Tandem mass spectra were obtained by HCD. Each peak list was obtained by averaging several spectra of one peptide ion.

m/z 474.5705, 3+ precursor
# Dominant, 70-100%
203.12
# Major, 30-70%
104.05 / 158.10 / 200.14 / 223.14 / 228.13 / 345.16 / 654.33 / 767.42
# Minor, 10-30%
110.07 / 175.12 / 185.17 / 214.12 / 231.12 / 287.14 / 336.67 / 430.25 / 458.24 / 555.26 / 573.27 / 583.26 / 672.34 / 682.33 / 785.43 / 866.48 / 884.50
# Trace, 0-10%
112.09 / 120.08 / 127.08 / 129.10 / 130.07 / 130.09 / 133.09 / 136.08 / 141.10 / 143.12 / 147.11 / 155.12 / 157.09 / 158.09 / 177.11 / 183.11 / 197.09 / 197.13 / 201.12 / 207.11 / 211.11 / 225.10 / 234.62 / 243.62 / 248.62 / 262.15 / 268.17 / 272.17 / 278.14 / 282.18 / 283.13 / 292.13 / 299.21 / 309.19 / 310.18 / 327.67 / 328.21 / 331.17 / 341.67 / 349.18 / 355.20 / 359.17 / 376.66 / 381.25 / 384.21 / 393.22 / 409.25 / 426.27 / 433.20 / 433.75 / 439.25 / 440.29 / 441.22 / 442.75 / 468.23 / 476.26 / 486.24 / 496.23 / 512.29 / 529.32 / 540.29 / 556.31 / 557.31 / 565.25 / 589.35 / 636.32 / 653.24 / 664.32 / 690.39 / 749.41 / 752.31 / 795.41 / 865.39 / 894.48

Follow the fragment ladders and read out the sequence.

Precursor record: m/z 474.5705 | charge 3+ | neutral mass 1420.690 Da.

Starting from water plus a proton (19.018), the y series reads from the C-terminus:
y1 175.12: +156.10 = R
y2 262.15: +87.03 = S
y3 349.18: +87.03 = S
y4 486.24: +137.06 = H
y5 653.24: +167.00 = S(+79.97)
y6 752.31: +99.07 = V
y7 865.39: +113.08 = L/I
Intact peptide (MH+) less the final y ion: 556.31 = a gap, not read here

For the b series, read from the N-terminus and start from a proton (1.007):
b2 231.12: +230.11 = tentatively M + V, order unknown
b3 345.16: +114.04 = N
b4 458.24: +113.08 = L/I
b5 557.31: +99.07 = V

Together the steps give (230.11 Da)NLVLVS[Phospho]HSSR, with each open stretch written as its mass. Leu and Ile weigh the same, so both are written L.

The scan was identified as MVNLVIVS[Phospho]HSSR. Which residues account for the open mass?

230.11 Da is MV, whose residues add up to 230.109.
Peptide mass: 1420.690 Da (calculated).

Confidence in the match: 0.98
Fragment assignments:
203.12	a2
200.14	internal-NL-CO
104.05	imm M
345.16	b3
654.33	y6-H3PO4
228.13	internal-NL
767.42	y7-H3PO4
555.26	y5-H3PO4
110.07	imm H
231.12	b2
458.24	b4
214.12	internal-VN
866.48	y8-H3PO4
175.12	y1
430.25	a4
327.67	y6-H3PO4++
349.18	y3
278.14	y5-H3PO4++
486.24	y4
243.62	y4++
557.31	b5
468.23	y4-H2O
653.24	y5
376.66	y6++
384.21	y7-H3PO4++
752.31	y6
440.29	internal-NLVI
426.27	internal-VNLV
225.10	internal-HS
331.17	y3-H2O
865.39	y7
234.62	y4-H2O++
262.15	y2
112.09	imm R-NH3
433.75	y8-H3PO4++
158.09	y1-NH3
540.29	b5-NH3
529.32	a5
433.20	y7++
441.22	b4-NH3